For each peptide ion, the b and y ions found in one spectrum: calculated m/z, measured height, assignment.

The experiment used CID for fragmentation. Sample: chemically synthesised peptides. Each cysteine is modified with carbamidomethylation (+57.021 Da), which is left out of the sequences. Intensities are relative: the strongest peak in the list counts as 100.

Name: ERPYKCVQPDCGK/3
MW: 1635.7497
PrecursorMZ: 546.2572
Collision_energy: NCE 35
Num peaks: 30
182.586 1 y_3²⁺
192.106 1 b_3²⁺
204.134 2 y_2
240.100 1 y_4²⁺
273.637 1 b_4²⁺
286.151 15 b_2
288.626 2 y_5²⁺
364.165 45 y_3
383.204 1 b_3
417.700 16 b_6²⁺
467.234 12 b_7²⁺
479.192 4 y_4
482.205 7 y_8²⁺
531.263 17 b_8²⁺
546.252 1 y_9²⁺
546.267 1 b_4
576.245 100 y_5
627.784 1 y_10²⁺
637.303 50 b_10²⁺
674.362 23 b_5
676.310 24 y_11²⁺
704.303 11 y_6
717.319 2 b_11²⁺
745.829 11 b_12²⁺
803.372 14 y_7
834.393 2 b_6
933.461 3 b_7
963.402 4 y_8
1061.520 2 b_8
1091.497 1 y_9

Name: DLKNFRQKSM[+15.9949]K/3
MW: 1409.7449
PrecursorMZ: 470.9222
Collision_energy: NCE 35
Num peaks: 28
147.113 2 y_1
229.118 8 b_2
236.132 1 b_4²⁺
255.141 1 y_4²⁺
294.148 2 y_2
309.666 1 b_5²⁺
319.171 1 y_5²⁺
357.213 1 b_3
381.180 5 y_3
387.716 7 b_6²⁺
397.221 4 y_6²⁺
451.746 11 b_7²⁺
470.755 1 y_7²⁺
471.256 1 b_4
509.275 3 y_4
515.793 10 b_8²⁺
527.777 95 y_8²⁺
559.309 4 b_9²⁺
591.824 100 y_9²⁺
618.325 6 b_5
632.827 34 b_10²⁺
637.334 2 y_5
648.366 8 y_10²⁺
774.426 1 b_6
793.435 1 y_6
902.484 1 b_7
1030.579 1 b_8
1054.546 1 y_8

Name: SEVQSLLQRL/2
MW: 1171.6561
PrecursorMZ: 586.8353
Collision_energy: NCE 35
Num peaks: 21
217.082 15 b_2
288.203 19 y_2
316.150 12 b_3
365.235 1 y_6²⁺
416.262 32 y_3
429.264 5 y_7²⁺
444.209 10 b_4
478.798 29 y_8²⁺
521.288 100 b_9²⁺
529.346 47 y_4
531.241 7 b_5
543.319 1 y_9²⁺
642.430 13 y_5
644.325 15 b_6
729.462 43 y_6
757.409 15 b_7
857.520 22 y_7
885.468 10 b_8
956.589 10 y_8
1041.569 1 b_9
1085.631 1 y_9

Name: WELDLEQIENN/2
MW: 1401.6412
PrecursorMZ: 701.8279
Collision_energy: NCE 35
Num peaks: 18
247.104 11 y_2
316.129 7 b_2
376.146 28 y_3
429.213 11 b_3
489.230 38 y_4
544.240 17 b_4
617.289 93 y_5
657.324 65 b_5
746.332 50 y_6
786.367 100 b_6
859.416 11 y_7
914.425 56 b_7
974.443 20 y_8
1027.510 81 b_8
1087.527 2 y_9
1156.552 38 b_9
1216.569 1 y_10
1270.595 17 b_10

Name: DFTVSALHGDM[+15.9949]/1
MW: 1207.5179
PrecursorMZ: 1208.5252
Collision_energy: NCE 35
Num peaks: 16
338.102 1 y_3
364.150 1 b_3
463.219 1 b_4
475.161 40 y_4
550.251 1 b_5
588.245 18 y_5
621.288 7 b_6
659.282 11 y_6
734.372 14 b_7
746.314 27 y_7
845.382 8 y_8
871.431 94 b_8
928.452 39 b_9
946.430 12 y_9
1043.479 100 b_10
1093.498 38 y_10

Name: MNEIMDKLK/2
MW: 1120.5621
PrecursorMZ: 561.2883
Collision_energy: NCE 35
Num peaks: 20
246.091 22 b_2
252.163 1 y_4²⁺
260.197 8 y_2
317.683 1 y_5²⁺
374.225 2 y_6²⁺
375.133 36 b_3
388.292 32 y_3
438.747 9 y_7²⁺
488.217 21 b_4
488.236 21 b_8²⁺
495.768 57 y_8²⁺
503.319 17 y_4
619.258 4 b_5
634.359 55 y_5
734.285 100 b_6
747.443 55 y_6
862.380 8 b_7
876.486 52 y_7
975.464 28 b_8
990.529 18 y_8

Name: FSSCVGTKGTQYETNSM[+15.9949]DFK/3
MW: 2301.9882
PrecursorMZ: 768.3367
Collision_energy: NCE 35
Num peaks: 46
235.108 5 b_2
278.625 1 y_4²⁺
294.181 11 y_2
322.140 2 b_3
322.141 2 y_5²⁺
379.163 2 y_6²⁺
409.208 6 y_3
434.205 4 b_8²⁺
482.170 6 b_4
494.208 3 y_8²⁺
513.240 7 b_10²⁺
556.244 9 y_4
575.740 9 y_9²⁺
577.269 16 b_11²⁺
581.239 15 b_5
638.260 4 b_6
639.769 9 y_10²⁺
643.276 16 y_5
658.801 9 b_12²⁺
690.293 16 y_11²⁺
718.804 6 y_12²⁺
723.322 29 b_13²⁺
739.308 5 b_7
757.319 29 y_6
773.846 1 b_14²⁺
782.851 7 y_13²⁺
830.867 6 b_15²⁺
833.375 8 y_14²⁺
858.366 42 y_7
861.886 100 y_15²⁺
867.403 5 b_8
911.420 40 y_16²⁺
924.424 4 b_9
947.901 2 b_17²⁺
987.409 28 y_8
991.435 19 y_17²⁺
1005.414 16 b_18²⁺
1025.472 8 b_10
1034.951 59 y_18²⁺
1078.949 17 b_19²⁺
1150.472 25 y_9
1153.531 13 b_11
1278.531 1 y_10
1316.594 4 b_12
1445.637 2 b_13
1660.727 1 b_15

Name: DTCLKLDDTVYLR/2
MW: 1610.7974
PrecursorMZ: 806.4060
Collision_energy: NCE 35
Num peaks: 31
288.203 2 y_2
366.191 1 b_6²⁺
377.113 9 b_3
441.222 1 y_7²⁺
451.266 7 y_3
481.218 1 b_8²⁺
490.197 7 b_4
550.335 4 y_4
561.811 9 y_9²⁺
581.276 1 b_10²⁺
618.292 7 b_5
618.353 7 y_10²⁺
651.382 37 y_5
662.808 13 b_11²⁺
698.369 13 y_11²⁺
719.350 3 b_12²⁺
731.376 16 b_6
748.893 100 y_12²⁺
766.409 26 y_6
846.403 11 b_7
881.436 43 y_7
961.430 17 b_8
994.520 77 y_8
1062.477 2 b_9
1122.615 34 y_9
1161.546 3 b_10
1235.699 10 y_10
1324.609 2 b_11
1395.730 1 y_11
1437.693 4 b_12
1496.778 1 y_12

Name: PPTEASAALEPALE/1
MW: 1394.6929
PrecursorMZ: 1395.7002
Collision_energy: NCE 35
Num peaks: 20
425.203 6 b_4
429.234 1 y_4
496.240 11 b_5
558.277 1 y_5
583.272 4 b_6
654.309 8 b_7
671.361 1 y_6
725.346 15 b_8
742.398 1 y_7
813.435 1 y_8
838.430 22 b_9
900.467 1 y_9
967.473 100 b_10
971.504 1 y_10
1064.526 3 b_11
1100.547 1 y_11
1135.563 8 b_12
1201.595 1 y_12
1248.647 28 b_13
1298.647 1 y_13

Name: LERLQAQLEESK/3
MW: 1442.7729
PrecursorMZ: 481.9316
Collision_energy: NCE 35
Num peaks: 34
147.113 1 y_1
182.097 1 y_3²⁺
200.121 8 b_3²⁺
234.145 22 y_2
243.134 14 b_2
246.619 1 y_4²⁺
256.663 1 b_4²⁺
303.161 8 y_5²⁺
320.692 25 b_5²⁺
356.211 23 b_6²⁺
363.187 9 y_3
367.190 7 y_6²⁺
399.235 7 b_3
402.709 19 y_7²⁺
420.240 40 b_7²⁺
466.738 2 y_8²⁺
476.782 1 b_8²⁺
492.230 38 y_4
512.319 6 b_4
523.280 3 y_9²⁺
541.304 9 b_9²⁺
601.330 64 y_10²⁺
605.314 100 y_5
640.378 23 b_5
649.341 4 b_11²⁺
665.852 41 y_11²⁺
711.415 19 b_6
733.373 20 y_6
804.410 25 y_7
839.473 11 b_7
932.468 1 y_8
952.557 1 b_8
1045.552 1 y_9
1081.600 1 b_9

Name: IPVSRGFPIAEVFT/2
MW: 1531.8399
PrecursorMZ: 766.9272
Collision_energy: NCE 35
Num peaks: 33
267.134 16 y_2
310.213 3 b_3
366.202 3 y_3
379.221 1 b_7²⁺
397.245 1 b_4
427.748 4 b_8²⁺
484.290 2 b_9²⁺
495.245 4 y_4
519.808 6 b_10²⁺
553.346 8 b_5
566.282 7 y_5
584.330 79 b_11²⁺
610.367 5 b_6
612.325 1 y_11²⁺
633.864 70 b_12²⁺
661.859 3 y_12²⁺
679.366 4 y_6
707.398 100 b_13²⁺
710.385 15 y_13²⁺
757.436 57 b_7
776.419 24 y_7
854.488 18 b_8
923.487 3 y_8
967.572 43 b_9
980.509 3 y_9
1038.609 34 b_10
1136.610 1 y_10
1167.652 45 b_11
1223.642 6 y_11
1266.720 59 b_12
1322.710 3 y_12
1413.789 1 b_13
1419.763 1 y_13